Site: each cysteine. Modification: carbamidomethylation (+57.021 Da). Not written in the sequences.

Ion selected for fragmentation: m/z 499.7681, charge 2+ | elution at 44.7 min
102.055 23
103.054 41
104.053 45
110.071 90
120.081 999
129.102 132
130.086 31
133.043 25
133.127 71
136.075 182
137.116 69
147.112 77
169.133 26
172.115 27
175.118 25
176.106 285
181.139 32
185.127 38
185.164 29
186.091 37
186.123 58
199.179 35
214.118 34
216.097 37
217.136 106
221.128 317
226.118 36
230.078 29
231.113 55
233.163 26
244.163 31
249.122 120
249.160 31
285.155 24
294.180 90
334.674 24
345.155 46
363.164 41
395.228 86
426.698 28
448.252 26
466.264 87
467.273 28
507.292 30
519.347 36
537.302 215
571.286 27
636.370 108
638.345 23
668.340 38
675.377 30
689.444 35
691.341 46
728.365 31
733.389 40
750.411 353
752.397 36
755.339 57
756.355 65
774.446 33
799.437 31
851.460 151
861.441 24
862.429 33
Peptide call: FTNVAATFK
Chance of being right: 0.99
Not ruled out: nothing close
Share of listed intensity explained: 61% | Source protein: ATP-citrate synthase (ACLY, P53396) | Organism: Homo sapiens | Neutral mass: 997.522 Da | Residues the ladder does not order: none
Fragment annotation:
| m/z | ion |
|---|---|
| 120.081 | immonium F |
| 129.102 | y1-H2O |
| 130.086 | y1-NH3 |
| 147.112 | y1 |
| 186.123 | internal NV-CO |
| 214.118 | internal NV |
| 216.097 | internal TN |
| 221.128 | a2 |
| 231.113 | b2-H2O |
| 249.122 | b2 |
| 285.155 | internal NVA |
| 294.180 | y2 |
| 345.155 | b3-H2O |
| 363.164 | b3 |
| 395.228 | y3 |
| 448.252 | y4-H2O |
| 466.264 | y4 |
| 537.302 | y5 |
| 636.370 | y6 |
| 733.389 | y7-NH3 |
| 750.411 | y7 |
| 851.460 | y8 |

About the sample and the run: Species: Homo sapiens. Experimental condition: extract: whole proteome; method: triplex SILAC (light/medium/heavy), basic reversed-phase fractionation, Q Exactive; silac mix: light lenalidomide 1 uM, medium lenalidomide 10 uM, heavy DMSO; fraction: 12. Ion dissociation was performed by HCD.